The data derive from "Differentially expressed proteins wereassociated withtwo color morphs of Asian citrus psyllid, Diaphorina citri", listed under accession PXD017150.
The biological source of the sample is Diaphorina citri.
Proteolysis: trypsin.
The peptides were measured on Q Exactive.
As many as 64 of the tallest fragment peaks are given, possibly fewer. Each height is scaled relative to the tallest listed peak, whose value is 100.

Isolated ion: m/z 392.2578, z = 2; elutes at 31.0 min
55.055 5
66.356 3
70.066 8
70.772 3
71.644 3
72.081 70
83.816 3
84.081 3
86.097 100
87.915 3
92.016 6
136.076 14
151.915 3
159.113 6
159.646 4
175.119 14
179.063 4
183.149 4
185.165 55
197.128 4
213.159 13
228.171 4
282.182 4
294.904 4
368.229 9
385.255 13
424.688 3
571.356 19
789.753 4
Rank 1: VLSVPLR
Certainty: likely, 70%
Observed mass: 782.501 Da
Assignments: Imm-P 70.066, Imm-V 72.081, Imm-L/I 86.097, y1 175.119, a2 185.165, int(VP) 197.128, b2 213.159, b3-H2O 282.182, y3-NH3 368.229, y3 385.255, y5 571.356